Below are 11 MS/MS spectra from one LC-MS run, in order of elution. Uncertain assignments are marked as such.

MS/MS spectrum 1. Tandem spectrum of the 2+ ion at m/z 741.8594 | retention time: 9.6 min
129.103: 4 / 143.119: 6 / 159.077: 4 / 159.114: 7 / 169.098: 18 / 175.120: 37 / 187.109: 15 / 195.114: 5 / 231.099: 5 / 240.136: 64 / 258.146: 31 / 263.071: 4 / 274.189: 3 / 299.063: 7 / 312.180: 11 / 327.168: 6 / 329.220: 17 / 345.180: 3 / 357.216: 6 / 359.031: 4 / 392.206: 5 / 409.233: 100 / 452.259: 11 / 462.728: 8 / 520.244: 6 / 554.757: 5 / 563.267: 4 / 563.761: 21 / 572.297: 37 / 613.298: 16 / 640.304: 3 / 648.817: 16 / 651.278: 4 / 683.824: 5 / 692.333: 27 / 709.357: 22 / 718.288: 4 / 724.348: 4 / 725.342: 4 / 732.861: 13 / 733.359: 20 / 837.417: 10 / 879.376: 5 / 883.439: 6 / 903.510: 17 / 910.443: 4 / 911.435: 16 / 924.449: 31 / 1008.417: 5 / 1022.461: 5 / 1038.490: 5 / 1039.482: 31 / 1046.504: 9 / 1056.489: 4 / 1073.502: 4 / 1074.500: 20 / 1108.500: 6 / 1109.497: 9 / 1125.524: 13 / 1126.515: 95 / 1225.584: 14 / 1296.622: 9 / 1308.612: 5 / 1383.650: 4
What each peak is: 159.08 -> int SA, 159.11 -> a(2)+, 169.10 -> b(2)-H2O+, 175.12 -> y(1)+, 187.11 -> b(2)+, 240.14 -> b(3)-H2O+, 258.15 -> b(3)+, 312.18 -> y(2)+, 329.22 -> a(4)+, 345.18 -> int SAVS, 357.22 -> b(4)+, 392.21 -> y(3)-NH3+, 409.23 -> y(3)+, 462.73 -> y(7)++, 520.24 -> y(8)++, 554.76 -> y(9)-H2O++, 563.76 -> y(9)++, 572.30 -> y(4)+, 613.30 -> y(10)++, 640.30 -> y(11)-NH3++, 648.82 -> y(11)++, 683.82 -> y(12)-NH3++, 692.33 -> y(12)++, 709.36 -> y(5)+, 732.86 -> precursor-H2O++, 733.36 -> precursor-NH3++, 837.42 -> y(6)+, 883.44 -> a(9)+, 911.44 -> b(9)+, 924.45 -> y(7)+, 1022.46 -> y(8)-NH3+, 1039.48 -> y(8)+, 1046.50 -> a(10)+, 1056.49 -> b(10)-H2O+, 1074.50 -> b(10)+, 1108.50 -> y(9)-H2O+, 1109.50 -> y(9)-NH3+, 1126.52 -> y(9)+, 1225.58 -> y(10)+, 1296.62 -> y(11)+, 1308.61 -> b(12)+, 1383.65 -> y(12)+
ID: VSAVSN[Deamidated]SQHYPHR, secure
Modifications: deamidation on N6
Formula: C63H95N21O21
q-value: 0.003
Source protein: Histone-lysine N-methyltransferase SETD5 (SETD5, Q9C0A6)
Observed mass: 1481.704 Da

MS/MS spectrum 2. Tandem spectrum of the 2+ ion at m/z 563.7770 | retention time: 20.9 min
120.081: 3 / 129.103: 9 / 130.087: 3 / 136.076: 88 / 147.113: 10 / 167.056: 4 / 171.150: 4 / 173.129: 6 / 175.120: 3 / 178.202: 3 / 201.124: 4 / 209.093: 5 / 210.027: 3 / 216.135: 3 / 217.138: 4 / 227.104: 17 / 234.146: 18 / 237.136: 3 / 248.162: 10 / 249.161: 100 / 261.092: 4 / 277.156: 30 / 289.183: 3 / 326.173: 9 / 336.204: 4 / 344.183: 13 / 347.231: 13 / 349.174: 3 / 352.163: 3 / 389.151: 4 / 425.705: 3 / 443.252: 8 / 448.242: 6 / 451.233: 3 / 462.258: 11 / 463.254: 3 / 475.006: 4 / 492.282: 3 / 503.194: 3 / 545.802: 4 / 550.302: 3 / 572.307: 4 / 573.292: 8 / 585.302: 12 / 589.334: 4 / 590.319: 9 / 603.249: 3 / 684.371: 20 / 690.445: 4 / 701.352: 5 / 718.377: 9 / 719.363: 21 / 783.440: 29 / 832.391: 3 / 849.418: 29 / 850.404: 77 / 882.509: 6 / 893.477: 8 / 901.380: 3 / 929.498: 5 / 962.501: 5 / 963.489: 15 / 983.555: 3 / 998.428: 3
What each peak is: 129.10 -> y(1)-H2O+, 130.09 -> y(1)-NH3+, 136.08 -> imm. Y, 147.11 -> y(1)+, 173.13 -> int VT-CO, 201.12 -> int VT, 248.16 -> y(2)+, 249.16 -> a(2)+, 261.09 -> int ME, 277.16 -> b(2)+, 347.23 -> y(3)+, 389.15 -> int MEQ, 425.71 -> y(7)++, 462.26 -> y(4)+, 572.31 -> y(5)-H2O+, 573.29 -> y(5)-NH3+, 590.32 -> y(5)+, 701.35 -> y(6)-H2O+, 719.36 -> y(6)+, 832.39 -> y(7)-H2O+, 850.40 -> y(7)+, 963.49 -> y(8)+
ID: YLMEQN[Deamidated]VTK, secure
Modifications: deamidation on N6
Formula: C49H79N11O17S
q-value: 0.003
Source protein: Histone-lysine N-methyltransferase SETD5 (SETD5, Q9C0A6)
Observed mass: 1125.539 Da

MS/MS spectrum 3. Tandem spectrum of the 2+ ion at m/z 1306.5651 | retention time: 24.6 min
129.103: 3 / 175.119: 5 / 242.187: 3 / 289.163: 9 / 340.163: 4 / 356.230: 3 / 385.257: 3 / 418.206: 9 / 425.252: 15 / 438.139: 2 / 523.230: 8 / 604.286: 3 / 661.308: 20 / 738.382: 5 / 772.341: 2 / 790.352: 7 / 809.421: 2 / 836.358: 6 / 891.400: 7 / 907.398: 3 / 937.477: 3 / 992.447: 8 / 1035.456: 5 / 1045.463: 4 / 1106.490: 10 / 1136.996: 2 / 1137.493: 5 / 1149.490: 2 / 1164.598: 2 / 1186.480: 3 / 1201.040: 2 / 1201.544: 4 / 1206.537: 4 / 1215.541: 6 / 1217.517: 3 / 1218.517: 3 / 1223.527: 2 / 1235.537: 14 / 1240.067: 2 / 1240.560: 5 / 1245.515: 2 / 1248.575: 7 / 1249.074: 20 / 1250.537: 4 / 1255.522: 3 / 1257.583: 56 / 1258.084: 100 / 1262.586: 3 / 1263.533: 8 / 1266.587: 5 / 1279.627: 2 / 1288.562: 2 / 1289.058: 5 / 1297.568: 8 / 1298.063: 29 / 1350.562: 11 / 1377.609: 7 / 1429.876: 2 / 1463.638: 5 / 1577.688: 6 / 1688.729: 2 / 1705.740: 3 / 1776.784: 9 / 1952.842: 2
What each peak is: 175.12 -> y(1)+, 242.19 -> b(2)+, 289.16 -> y(2)+, 356.23 -> b(3)+, 418.21 -> y(3)+, 425.25 -> b(4)-H3PO4+, 523.23 -> b(4)+, 604.29 -> y(4)+, 661.31 -> y(5)+, 738.38 -> b(7)-H3PO4+, 772.34 -> y(6)-H2O+, 790.35 -> y(6)+, 809.42 -> b(8)-H3PO4+, 836.36 -> b(7)+, 891.40 -> y(7)+, 907.40 -> b(8)+, 937.48 -> b(9)-H3PO4+, 992.45 -> y(8)+, 1035.46 -> b(9)+, 1045.46 -> y(18)++, 1106.49 -> y(9)+, 1137.00 -> y(20)-H3PO4++, 1137.49 -> y(20)-H3PO4++ isotope, 1149.49 -> b(10)+, 1164.60 -> b(11)-H3PO4+, 1201.04 -> y(21)-H3PO4++, 1201.54 -> y(21)-H3PO4++ isotope, 1217.52 -> y(10)-H2O+, 1218.52 -> y(10)-NH3+, 1235.54 -> y(10)+, 1257.58 -> precursor-H3PO4++, 1258.08 -> precursor-H3PO4++ isotope, 1262.59 -> b(11)+, 1279.63 -> b(12)-H3PO4+, 1297.57 -> precursor-H2O++, 1298.06 -> precursor-NH3++, 1350.56 -> y(11)+, 1377.61 -> b(12)+, 1463.64 -> y(12)+, 1577.69 -> y(13)+, 1688.73 -> y(14)-NH3+, 1705.74 -> y(14)+, 1776.78 -> y(15)+
ID: IKNS[Phospho]PSEAQNLDENTTEGWENR, secure
Modifications: phosphorylation on S4
Formula: C104H163N32O45P
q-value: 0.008
Source protein: Histone-lysine N-methyltransferase SETD5 (SETD5, Q9C0A6)
Observed mass: 2611.116 Da

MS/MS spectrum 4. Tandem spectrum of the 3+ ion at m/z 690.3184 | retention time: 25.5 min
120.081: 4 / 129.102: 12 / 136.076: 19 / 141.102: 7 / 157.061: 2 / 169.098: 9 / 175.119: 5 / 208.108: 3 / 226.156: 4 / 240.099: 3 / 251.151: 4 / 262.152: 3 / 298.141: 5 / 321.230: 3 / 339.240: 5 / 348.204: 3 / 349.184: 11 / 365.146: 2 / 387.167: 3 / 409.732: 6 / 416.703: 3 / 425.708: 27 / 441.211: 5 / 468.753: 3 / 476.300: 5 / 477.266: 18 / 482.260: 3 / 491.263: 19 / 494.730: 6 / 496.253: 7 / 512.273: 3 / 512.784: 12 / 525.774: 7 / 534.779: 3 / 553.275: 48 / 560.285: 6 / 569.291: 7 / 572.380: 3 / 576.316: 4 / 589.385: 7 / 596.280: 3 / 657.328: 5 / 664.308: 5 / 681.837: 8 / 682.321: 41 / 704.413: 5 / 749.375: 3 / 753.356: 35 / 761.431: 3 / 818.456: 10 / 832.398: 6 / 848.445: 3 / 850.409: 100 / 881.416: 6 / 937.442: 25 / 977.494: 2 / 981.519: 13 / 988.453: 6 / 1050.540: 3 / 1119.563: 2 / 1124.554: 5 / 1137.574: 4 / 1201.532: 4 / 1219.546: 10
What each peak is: -
ID: unidentified
Observed mass: 2067.933 Da

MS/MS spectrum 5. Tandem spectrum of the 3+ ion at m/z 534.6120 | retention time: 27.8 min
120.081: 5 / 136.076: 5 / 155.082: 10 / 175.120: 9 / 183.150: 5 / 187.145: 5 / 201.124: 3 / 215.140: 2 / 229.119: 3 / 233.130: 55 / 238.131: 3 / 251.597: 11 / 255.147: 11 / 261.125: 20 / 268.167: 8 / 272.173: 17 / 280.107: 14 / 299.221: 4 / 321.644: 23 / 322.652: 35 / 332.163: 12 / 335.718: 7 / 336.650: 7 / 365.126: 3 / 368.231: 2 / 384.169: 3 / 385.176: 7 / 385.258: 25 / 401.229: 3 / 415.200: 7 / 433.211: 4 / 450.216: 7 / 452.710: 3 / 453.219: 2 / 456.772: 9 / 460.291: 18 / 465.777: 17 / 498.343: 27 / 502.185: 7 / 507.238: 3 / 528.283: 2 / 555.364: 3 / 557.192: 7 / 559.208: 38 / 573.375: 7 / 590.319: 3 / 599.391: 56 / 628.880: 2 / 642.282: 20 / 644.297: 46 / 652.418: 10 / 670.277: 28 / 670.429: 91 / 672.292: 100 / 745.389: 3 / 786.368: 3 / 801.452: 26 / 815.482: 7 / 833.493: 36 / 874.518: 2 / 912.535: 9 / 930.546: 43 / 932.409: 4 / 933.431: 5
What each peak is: 136.08 -> imm. Y, 175.12 -> y(1)+, 187.15 -> int TI-CO, 215.14 -> int TI, 233.13 -> int PY-CO, 251.60 -> b(4)++, 255.15 -> y(2)-NH3+, 261.13 -> int PY, 268.17 -> int GLP, 272.17 -> y(2)+, 280.11 -> b(5)++, 332.16 -> int PYA, 335.72 -> y(6)++, 336.65 -> b(6)++, 365.13 -> int GC[Trioxidation]R, 368.23 -> y(3)-NH3+, 385.18 -> b(7)++, 385.26 -> y(3)+, 433.21 -> int PYAT, 456.77 -> y(8)-H2O++, 465.78 -> y(8)++, 498.34 -> y(4)+, 502.19 -> b(4)+, 559.21 -> b(5)+, 599.39 -> y(5)+, 628.88 -> y(11)++, 644.30 -> a(6)+, 652.42 -> y(6)-H2O+, 670.43 -> y(6)+, 672.29 -> b(6)+, 815.48 -> y(7)-H2O+, 833.49 -> y(7)+, 912.54 -> y(8)-H2O+, 930.55 -> y(8)+, 932.41 -> b(8)+
ID: HGC[Trioxidation]RGLPYATIIPR, probable
Modifications: trioxidation on C3
Formula: C69H112N22O20S
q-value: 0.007
Source protein: Histone-lysine N-methyltransferase SETD5 (SETD5, Q9C0A6)
Observed mass: 1600.814 Da

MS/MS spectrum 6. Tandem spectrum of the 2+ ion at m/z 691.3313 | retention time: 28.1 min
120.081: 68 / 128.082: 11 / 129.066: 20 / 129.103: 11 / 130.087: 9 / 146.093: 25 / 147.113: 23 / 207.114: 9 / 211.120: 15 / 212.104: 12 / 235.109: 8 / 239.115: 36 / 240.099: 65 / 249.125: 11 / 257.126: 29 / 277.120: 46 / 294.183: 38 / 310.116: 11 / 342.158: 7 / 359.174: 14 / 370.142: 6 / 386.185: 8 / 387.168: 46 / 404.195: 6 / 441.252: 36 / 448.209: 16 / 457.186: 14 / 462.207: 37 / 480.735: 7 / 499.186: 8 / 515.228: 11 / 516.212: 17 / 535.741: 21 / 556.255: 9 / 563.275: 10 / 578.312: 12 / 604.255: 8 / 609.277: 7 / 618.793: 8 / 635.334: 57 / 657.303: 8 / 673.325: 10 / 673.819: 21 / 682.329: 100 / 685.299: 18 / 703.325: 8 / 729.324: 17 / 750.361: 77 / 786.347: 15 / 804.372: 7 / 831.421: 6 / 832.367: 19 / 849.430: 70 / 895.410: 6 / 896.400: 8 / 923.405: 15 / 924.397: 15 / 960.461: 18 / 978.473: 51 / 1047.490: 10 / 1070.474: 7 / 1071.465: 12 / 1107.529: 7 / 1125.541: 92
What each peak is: 120.08 -> imm. F, 129.10 -> y(1)-H2O+, 130.09 -> y(1)-NH3+, 147.11 -> y(1)+, 239.12 -> b(2)-H2O+, 240.10 -> b(2)-NH3+, 249.13 -> int FE-CO, 257.13 -> b(2)+, 277.12 -> int FE, 294.18 -> y(2)+, 310.12 -> int N[Deamidated]GH, 342.16 -> int GHF, 386.19 -> b(3)-H2O+, 387.17 -> b(3)-NH3+, 404.20 -> b(3)+, 441.25 -> y(3)+, 457.19 -> int N[Deamidated]GHF, 462.21 -> b(8)-H2O++, 480.74 -> y(8)-H2O++, 515.23 -> b(4)-H2O+, 516.21 -> b(4)-NH3+, 535.74 -> b(9)-H2O++, 563.28 -> y(9)++, 578.31 -> y(4)+, 609.28 -> b(10)-H2O++, 618.79 -> y(10)-NH3++, 635.33 -> y(5)+, 682.33 -> precursor-H2O++, 729.32 -> b(6)-H2O+, 750.36 -> y(6)+, 786.35 -> b(7)-H2O+, 849.43 -> y(7)+, 923.41 -> b(8)-H2O+, 924.40 -> b(8)-NH3+, 960.46 -> y(8)-H2O+, 978.47 -> y(8)+, 1070.47 -> b(9)-H2O+, 1071.47 -> b(9)-NH3+, 1107.53 -> y(9)-H2O+, 1125.54 -> y(9)+
ID: QQFEVN[Deamidated]GHFFK, secure
Modifications: deamidation on N6
Formula: C65H88N16O18
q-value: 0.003
Source protein: Histone-lysine N-methyltransferase SETD5 (SETD5, Q9C0A6)
Observed mass: 1380.648 Da

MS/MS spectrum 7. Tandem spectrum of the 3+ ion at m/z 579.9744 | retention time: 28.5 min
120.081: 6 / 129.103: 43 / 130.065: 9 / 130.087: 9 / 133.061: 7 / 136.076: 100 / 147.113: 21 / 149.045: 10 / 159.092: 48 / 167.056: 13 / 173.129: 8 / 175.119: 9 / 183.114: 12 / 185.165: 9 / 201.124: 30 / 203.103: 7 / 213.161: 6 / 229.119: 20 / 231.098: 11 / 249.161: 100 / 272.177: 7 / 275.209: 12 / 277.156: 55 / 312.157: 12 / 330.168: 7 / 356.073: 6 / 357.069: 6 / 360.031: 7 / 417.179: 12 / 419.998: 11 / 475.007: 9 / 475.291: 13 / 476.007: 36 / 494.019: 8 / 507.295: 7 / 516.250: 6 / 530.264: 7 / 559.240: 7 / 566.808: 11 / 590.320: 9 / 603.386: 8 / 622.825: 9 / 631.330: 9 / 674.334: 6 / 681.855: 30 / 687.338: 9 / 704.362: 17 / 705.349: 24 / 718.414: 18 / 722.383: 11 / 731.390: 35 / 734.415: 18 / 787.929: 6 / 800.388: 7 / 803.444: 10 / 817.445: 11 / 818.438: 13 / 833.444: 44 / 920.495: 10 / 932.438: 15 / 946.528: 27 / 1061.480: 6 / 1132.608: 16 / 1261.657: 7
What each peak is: -
ID: no peptide assigned
Observed mass: 1736.901 Da

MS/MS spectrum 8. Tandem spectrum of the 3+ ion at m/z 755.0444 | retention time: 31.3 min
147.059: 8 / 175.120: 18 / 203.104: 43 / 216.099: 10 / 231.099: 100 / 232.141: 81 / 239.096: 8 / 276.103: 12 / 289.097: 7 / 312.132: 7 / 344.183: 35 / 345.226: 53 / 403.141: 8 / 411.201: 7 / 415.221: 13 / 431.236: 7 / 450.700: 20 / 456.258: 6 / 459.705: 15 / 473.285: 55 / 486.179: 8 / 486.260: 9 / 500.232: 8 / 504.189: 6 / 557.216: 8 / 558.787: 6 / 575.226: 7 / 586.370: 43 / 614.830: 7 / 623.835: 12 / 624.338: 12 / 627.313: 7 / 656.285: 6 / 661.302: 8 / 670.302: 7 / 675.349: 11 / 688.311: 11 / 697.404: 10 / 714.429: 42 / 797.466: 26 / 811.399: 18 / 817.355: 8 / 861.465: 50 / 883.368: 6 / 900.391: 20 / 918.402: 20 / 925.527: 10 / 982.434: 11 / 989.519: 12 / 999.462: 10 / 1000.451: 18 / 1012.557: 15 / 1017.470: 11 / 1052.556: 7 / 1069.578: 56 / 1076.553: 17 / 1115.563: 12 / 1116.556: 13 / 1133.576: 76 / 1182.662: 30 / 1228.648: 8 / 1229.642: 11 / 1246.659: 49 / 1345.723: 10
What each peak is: 175.12 -> y(1)+, 203.10 -> a(2)+, 216.10 -> int NT, 231.10 -> b(2)+, 232.14 -> y(2)+, 276.10 -> int QM[Oxidation], 289.10 -> int C[Propionamide]N, 344.18 -> b(3)+, 345.23 -> y(3)+, 403.14 -> int C[Propionamide]NN, 415.22 -> b(4)+, 431.24 -> y(7)++, 456.26 -> y(4)-NH3+, 473.29 -> y(4)+, 504.19 -> int C[Propionamide]NNT, 586.37 -> y(5)+, 614.83 -> y(11)-H2O++, 623.84 -> y(11)++, 624.34 -> y(11)++ isotope, 697.40 -> y(6)-NH3+, 714.43 -> y(6)+, 797.47 -> y(7)-CH4SO+, 817.36 -> b(7)+, 861.47 -> y(7)+, 900.39 -> b(8)-H2O+, 918.40 -> b(8)+, 925.53 -> y(8)-CH4SO+, 989.52 -> y(8)+, 999.46 -> b(9)-H2O+, 1000.45 -> b(9)-NH3+, 1012.56 -> y(9)-CH4SO+, 1017.47 -> b(9)+, 1069.58 -> y(10)-CH4SO+, 1076.55 -> y(9)+, 1115.56 -> y(10)-H2O+, 1116.56 -> y(10)-NH3+, 1133.58 -> y(10)+, 1182.66 -> y(11)-CH4SO+, 1228.65 -> y(11)-H2O+, 1229.64 -> y(11)-NH3+, 1246.66 -> y(11)+, 1345.72 -> y(12)+
ID: TELAC[Propionamide]NNTVIGSQM[Oxidation]QLQLGR, favoured
Observed mass: 2262.111 Da

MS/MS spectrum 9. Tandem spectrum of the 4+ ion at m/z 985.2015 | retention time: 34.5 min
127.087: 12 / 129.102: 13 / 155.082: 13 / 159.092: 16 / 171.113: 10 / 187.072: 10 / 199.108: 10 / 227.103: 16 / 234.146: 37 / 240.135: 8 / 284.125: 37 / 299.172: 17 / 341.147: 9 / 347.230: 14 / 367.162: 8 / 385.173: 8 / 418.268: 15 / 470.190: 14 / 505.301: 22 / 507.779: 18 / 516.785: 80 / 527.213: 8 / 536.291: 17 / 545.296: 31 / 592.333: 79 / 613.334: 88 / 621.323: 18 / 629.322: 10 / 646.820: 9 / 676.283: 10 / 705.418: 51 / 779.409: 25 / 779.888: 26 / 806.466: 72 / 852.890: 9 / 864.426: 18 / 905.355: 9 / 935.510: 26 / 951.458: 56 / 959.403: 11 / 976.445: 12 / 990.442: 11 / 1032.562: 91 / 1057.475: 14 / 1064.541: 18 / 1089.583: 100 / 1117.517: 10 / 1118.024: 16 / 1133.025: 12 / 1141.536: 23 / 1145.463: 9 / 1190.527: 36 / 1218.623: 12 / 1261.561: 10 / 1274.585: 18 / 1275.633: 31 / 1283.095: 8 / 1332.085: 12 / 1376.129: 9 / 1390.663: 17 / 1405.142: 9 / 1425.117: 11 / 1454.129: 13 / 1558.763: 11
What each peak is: 127.09 -> int GP-CO, 129.10 -> y(1)-H2O+, 155.08 -> int GP, 159.09 -> imm. W, 171.11 -> b(2)+, 187.07 -> int GE, 199.11 -> int PT, 227.10 -> int EP, 234.15 -> y(2)+, 284.13 -> int GEP, 299.17 -> b(3)+, 341.15 -> int PADG, 347.23 -> y(3)+, 385.17 -> int GPET, 418.27 -> y(4)+, 470.19 -> int PADGE, 505.30 -> y(5)+, 507.78 -> y(10)-H2O++, 516.79 -> y(10)++, 527.21 -> int PADGEG, 536.29 -> y(11)-H2O++, 545.30 -> y(11)++, 592.33 -> y(6)+, 613.33 -> b(6)+, 629.32 -> y(13)-H2O++, 646.82 -> b(12)-H3PO4++, 705.42 -> y(7)+, 779.41 -> b(8)-H3PO4+, 779.89 -> y(16)++, 806.47 -> y(8)+, 852.89 -> b(15)++, 935.51 -> y(9)+, 1032.56 -> y(10)+, 1057.48 -> b(10)-H2O+, 1089.58 -> y(11)+, 1117.52 -> y(22)++, 1118.02 -> y(22)++ isotope, 1141.54 -> b(21)-H3PO4++, 1190.53 -> b(21)++, 1218.62 -> y(12)+, 1261.56 -> b(11)+, 1283.10 -> b(24)-H3PO4++, 1332.09 -> b(24)++, 1376.13 -> b(26)-H3PO4++, 1425.12 -> b(26)++, 1558.76 -> y(16)+
ID: VAQKGEPS[Phospho]PTWESNITEKDSDPADGEGPETLSSALSK, secure
Modifications: phosphorylation on S8
Formula: C163H258N43O68P
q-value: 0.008
Source protein: Histone-lysine N-methyltransferase SETD5 (SETD5, Q9C0A6)
Observed mass: 3936.777 Da

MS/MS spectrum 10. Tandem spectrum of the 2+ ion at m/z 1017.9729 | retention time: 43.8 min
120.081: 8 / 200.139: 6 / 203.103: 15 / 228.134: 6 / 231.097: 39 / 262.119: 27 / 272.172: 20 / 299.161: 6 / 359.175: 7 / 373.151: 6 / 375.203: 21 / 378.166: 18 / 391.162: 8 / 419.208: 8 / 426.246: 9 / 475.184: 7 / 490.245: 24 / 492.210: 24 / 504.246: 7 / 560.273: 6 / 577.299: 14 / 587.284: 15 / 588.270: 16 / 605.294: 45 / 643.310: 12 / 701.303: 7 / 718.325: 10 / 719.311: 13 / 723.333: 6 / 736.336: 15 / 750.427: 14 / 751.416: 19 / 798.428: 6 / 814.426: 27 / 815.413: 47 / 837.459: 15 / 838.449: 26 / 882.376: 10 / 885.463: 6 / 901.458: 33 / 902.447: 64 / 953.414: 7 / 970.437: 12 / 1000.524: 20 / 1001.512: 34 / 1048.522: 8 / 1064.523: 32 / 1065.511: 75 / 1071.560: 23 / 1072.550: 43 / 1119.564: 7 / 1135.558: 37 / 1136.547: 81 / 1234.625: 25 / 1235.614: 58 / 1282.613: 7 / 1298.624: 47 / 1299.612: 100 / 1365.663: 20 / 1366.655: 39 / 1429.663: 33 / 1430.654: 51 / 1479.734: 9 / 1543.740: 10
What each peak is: 120.08 -> imm. F, 200.14 -> int NL-CO, 203.10 -> a(2)+, 228.13 -> int NL, 231.10 -> b(2)+, 262.12 -> int FN, 272.17 -> y(2)+, 359.18 -> int NLM, 373.15 -> int EFN-H2O, 375.20 -> int FNL, 378.17 -> b(3)+, 391.16 -> int EFN, 419.21 -> y(3)+, 426.25 -> y(4)-CH4SO+, 475.18 -> b(4)-NH3+, 490.25 -> y(4)+, 492.21 -> b(4)+, 504.25 -> int EFNL, 577.30 -> a(5)+, 587.28 -> b(5)-H2O+, 588.27 -> b(5)-NH3+, 605.29 -> b(5)+, 718.33 -> b(6)-H2O+, 719.31 -> b(6)-NH3+, 736.34 -> b(6)+, 751.42 -> y(7)-CH4SO+, 815.41 -> y(7)+, 838.45 -> y(8)-CH4SO+, 882.38 -> b(7)-NH3+, 902.45 -> y(8)+, 953.41 -> b(8)-NH3+, 970.44 -> b(8)+, 1001.51 -> y(9)-CH4SO+, 1065.51 -> y(9)+, 1072.55 -> y(10)-CH4SO+, 1136.55 -> y(10)+, 1235.61 -> y(11)-CH4SO+, 1299.61 -> y(11)+, 1366.66 -> y(12)-CH4SO+, 1430.65 -> b(12)+, 1479.73 -> y(13)-CH4SO+, 1543.74 -> y(13)+
ID: TEFNLMYAYSPLN[Deamidated]AM[Oxidation]PR, probable
Modifications: deamidation on N13 and oxidation on M15
Formula: C91H135N21O28S2
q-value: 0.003
Source protein: Histone-lysine N-methyltransferase SETD5 (SETD5, Q9C0A6)
Observed mass: 2033.931 Da

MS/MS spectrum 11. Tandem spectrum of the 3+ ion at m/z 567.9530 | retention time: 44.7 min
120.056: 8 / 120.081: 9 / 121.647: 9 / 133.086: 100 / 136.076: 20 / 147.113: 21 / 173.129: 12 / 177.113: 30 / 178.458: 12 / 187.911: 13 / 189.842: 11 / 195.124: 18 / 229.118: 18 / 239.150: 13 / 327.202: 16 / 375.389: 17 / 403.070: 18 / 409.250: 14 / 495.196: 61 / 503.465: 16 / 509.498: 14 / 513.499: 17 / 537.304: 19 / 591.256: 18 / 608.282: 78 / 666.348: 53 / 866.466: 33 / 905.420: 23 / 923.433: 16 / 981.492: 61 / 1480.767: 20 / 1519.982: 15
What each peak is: 136.08 -> imm. Y, 147.11 -> y(1)+, 229.12 -> int LD, 409.25 -> y(3)+, 495.20 -> b(4)+, 537.30 -> y(4)+, 591.26 -> b(5)-NH3+, 608.28 -> b(5)+, 666.35 -> y(5)+, 866.47 -> y(7)+, 905.42 -> b(8)-H2O+, 923.43 -> b(8)+, 981.49 -> y(8)+
ID: N[Deamidated]HQNLLDSLEQYVK, uncertain; NHQN[Deamidated]LLDSLEQYVK, uncertain
The doubt is over which residue is modified.
Source protein: Ubiquitin carboxyl-terminal hydrolase 9X (USP9X, Q93008)
Observed mass: 1700.837 Da

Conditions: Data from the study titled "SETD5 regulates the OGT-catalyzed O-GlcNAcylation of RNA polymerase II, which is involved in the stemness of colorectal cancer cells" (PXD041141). The sample was sourced from Homo sapiens. The study asks how SETD5 drives stemness of colorectal cancer cells and whether it mediates OGT-catalyzed O-GlcNAcylation of RNA polymerase II. For mass spectrometry, Flag-tagged SETD5 was expressed in HEK293T cells together with OGT under OGA inhibitor (Thiamet-G) treatment, immunoprecipitated, and gel-digested to map its O-GlcNAcylation sites. Digestion of the proteins employed trypsin. How were the spectra acquired? On Orbitrap Fusion Lumos, using HCD.